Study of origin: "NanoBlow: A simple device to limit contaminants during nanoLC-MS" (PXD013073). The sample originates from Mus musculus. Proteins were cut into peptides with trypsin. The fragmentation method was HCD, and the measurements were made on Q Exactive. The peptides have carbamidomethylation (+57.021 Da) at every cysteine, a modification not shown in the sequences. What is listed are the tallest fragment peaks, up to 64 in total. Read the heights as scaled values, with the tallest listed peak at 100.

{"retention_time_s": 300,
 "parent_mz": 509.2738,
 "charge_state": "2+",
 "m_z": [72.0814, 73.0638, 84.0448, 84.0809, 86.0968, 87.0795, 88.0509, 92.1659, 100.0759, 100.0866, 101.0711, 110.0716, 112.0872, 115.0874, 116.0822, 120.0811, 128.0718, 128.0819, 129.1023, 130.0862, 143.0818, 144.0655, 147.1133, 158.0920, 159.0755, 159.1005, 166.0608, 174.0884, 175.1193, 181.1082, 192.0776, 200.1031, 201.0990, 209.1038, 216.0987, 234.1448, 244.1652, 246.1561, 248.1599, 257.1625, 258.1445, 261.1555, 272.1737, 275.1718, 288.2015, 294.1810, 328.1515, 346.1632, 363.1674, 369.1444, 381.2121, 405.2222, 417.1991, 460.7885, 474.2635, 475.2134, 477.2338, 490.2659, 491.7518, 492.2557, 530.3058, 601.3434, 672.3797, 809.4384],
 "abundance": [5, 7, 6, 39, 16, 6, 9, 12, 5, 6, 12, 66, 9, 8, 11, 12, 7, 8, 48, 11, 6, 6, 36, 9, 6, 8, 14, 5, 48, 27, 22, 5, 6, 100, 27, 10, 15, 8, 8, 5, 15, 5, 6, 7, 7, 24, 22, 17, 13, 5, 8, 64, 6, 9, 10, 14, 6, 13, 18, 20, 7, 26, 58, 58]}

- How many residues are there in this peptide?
  The peptide has 10 residues.

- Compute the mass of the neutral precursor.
  From (m/z − 1.00728) × 2 we get 1016.533 Da.

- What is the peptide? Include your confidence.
  AHHAAGQAVR (99%)

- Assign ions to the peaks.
  209.1038 -> b2 | 110.0716 -> immonium H | 405.2222 -> y8(2+) | 672.3797 -> y7 | 809.4384 -> y8 | 175.1193 -> y1 | 181.1082 -> a2 | 601.3434 -> y6 | 328.1515 -> b3-H2O | 346.1632 -> b3 | 101.0711 -> immonium Q | 112.0872 -> immonium R-NH3 | 158.0920 -> y1-NH3 | 115.0874 -> int AA-CO | 530.3058 -> y5 | 84.0448 -> immonium Q-NH3 | 417.1991 -> b4 | 143.0818 -> int AA | 72.0814 -> immonium V | 200.1031 -> int QA | 257.1625 -> y2-NH3